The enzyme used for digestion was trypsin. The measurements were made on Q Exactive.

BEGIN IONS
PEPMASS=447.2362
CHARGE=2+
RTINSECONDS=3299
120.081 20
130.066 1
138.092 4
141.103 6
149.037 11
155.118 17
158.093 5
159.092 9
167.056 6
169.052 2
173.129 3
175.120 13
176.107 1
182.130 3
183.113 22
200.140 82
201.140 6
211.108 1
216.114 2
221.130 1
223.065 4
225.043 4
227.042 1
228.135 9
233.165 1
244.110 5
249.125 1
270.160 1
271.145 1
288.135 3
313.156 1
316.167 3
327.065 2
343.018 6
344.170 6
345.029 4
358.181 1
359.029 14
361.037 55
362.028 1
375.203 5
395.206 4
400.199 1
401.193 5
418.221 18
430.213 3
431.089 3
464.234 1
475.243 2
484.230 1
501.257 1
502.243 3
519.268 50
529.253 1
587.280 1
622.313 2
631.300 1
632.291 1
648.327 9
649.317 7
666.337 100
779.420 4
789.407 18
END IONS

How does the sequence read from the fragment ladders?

For the precursor at m/z 447.2362 in charge state 2+, the neutral mass is 892.458 Da.

y series, C-terminal residue first, counted from water plus a proton (19.018):
y1 175.120: +156.102 = R
y3 418.221: +243.101 = tentatively D + Q, or E + N, or G + W, order unknown
y4 519.268: +101.047 = T
y5 666.337: +147.069 = F
y6 779.420: +113.083 = L/I
Difference between MH+ and the last y ion: 114.05 = N

b ladder, read from the N-terminal end, beginning with a proton (1.007):
b2 228.135: +227.128 = tentatively A + R, or L/I + N, or Q + V, order unknown
b3 375.203: +147.068 = F

That gives NLFT<243.101>R; these steps do not settle the rest. L = Leu or Ile.

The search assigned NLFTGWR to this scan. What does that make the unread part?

243.101 = GW (calculated 243.101)
The peptide's calculated mass is 892.456 Da.

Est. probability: 99%
Assignments:
m/z 120.081: F immonium
m/z 158.093: y1-17
m/z 159.092: W immonium
m/z 175.120: y1
m/z 200.140: a2
m/z 211.108: b2-17
m/z 216.114: int. GW-28
m/z 221.130: int. FT-28
m/z 228.135: b2
m/z 244.110: int. GW
m/z 249.125: int. FT
m/z 344.170: y2-17
m/z 358.181: b3-17
m/z 375.203: b3
m/z 401.193: y3-17
m/z 418.221: y3
m/z 501.257: y4-18
m/z 502.243: y4-17
m/z 519.268: y4
m/z 648.327: y5-18
m/z 649.317: y5-17
m/z 666.337: y5
m/z 779.420: y6